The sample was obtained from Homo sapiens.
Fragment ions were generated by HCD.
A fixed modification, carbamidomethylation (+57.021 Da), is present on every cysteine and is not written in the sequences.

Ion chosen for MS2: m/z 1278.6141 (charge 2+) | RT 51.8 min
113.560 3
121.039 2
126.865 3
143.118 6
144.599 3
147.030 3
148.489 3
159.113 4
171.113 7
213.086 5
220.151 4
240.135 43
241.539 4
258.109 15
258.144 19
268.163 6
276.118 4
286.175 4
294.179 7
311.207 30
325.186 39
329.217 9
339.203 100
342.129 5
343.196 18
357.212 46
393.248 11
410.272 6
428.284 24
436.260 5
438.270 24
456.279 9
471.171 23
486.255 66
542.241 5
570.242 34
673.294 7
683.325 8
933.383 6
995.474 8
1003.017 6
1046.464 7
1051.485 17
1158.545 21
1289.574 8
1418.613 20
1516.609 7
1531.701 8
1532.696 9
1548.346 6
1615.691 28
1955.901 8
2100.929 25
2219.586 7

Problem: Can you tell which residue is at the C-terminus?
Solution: Q, glutamine.

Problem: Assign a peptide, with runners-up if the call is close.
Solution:
- GLSVVPDEEVIEMYEGSHVPLEQ (0.99)

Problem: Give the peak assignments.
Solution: 143.118 a2, 171.113 b2, 213.086 int(PD), 240.135 b3-H2O, 258.109 y2-H2O, 258.144 b3, 268.163 int(SVV-H2O), 276.118 y2, 286.175 int(SVV), 329.217 a4, 339.203 b4-H2O, 342.129 int(PDE), 357.212 b4, 428.284 a5, 438.270 b5-H2O, 456.279 b5, 471.171 int(PDEE), 486.255 y4, 570.242 int(PDEEV), 683.325 int(PDEEVI), 995.474 y9, 1158.545 y10, 1289.574 y11, 1418.613 y12, 1531.701 y13, 1532.696 y13 M+1, 2100.929 y18

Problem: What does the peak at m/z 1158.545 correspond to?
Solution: Assignment for m/z 1158.545: y10, i.e. the last 10 residues (YEGSHVPLEQ), charge 1+.

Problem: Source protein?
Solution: 5'-nucleotidase domain-containing protein 3 (NT5DC3, Q86UY8), residues 176 to 198.

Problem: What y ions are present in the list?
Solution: y2, y4, y9, y10, y11, y12, y13 and y18.

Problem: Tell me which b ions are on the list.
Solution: b2, b3, b4 and b5.